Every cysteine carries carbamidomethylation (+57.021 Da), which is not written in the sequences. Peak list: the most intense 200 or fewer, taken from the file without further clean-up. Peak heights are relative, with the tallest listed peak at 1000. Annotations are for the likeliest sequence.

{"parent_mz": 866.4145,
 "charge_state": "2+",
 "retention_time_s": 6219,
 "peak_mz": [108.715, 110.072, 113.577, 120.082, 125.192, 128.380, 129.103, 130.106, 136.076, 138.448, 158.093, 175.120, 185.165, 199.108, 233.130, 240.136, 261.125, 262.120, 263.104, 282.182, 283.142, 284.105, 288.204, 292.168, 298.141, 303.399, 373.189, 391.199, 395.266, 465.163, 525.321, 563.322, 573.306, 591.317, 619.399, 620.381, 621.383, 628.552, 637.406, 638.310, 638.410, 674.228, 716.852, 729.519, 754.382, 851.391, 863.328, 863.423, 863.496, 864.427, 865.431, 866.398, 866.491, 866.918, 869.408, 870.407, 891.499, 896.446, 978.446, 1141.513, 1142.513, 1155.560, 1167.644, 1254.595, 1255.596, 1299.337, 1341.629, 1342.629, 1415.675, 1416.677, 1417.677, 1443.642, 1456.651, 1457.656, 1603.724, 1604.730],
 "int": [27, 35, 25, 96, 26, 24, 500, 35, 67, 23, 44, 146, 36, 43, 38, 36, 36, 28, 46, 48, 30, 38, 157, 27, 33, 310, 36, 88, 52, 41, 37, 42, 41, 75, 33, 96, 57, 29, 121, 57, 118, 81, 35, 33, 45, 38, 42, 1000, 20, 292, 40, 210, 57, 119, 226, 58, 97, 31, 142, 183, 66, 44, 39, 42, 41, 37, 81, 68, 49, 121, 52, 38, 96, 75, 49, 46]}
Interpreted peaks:
  175.120 y1
  638.310 y6
  863.423 y8
  978.446 y9
  1141.513 y10
  1254.595 y11
  1341.629 y12
  1456.651 y13
  1603.724 y14
  391.199 b3
  591.317 b5
  754.382 b6
  869.408 b7
  158.093 y1-NH3
  373.189 b3-H2O
  573.306 b5-H2O
  851.391 b7-H2O
  563.322 a5
  263.104 internal FD
  283.142 internal PQG
  120.082 immonium F
  136.076 immonium Y
  864.427 y8 13C
  865.431 y8 13C2
  870.407 b7 13C
  1142.513 y10 13C
  1255.596 y11 13C
  1342.629 y12 13C
  1457.656 y13 13C
  1604.730 y14 13C
Best match: KFDSLYDPQGGMAFR, near certain
Chemical formula: C78H114N20O23S | Mass error: +3.4 ppm | Cleavages seen: 9 of 14 | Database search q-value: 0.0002

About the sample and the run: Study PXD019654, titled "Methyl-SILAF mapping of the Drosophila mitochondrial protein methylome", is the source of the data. The material is from Drosophila melanogaster. Digestion enzyme: trypsin. Peptide fragmentation: HCD.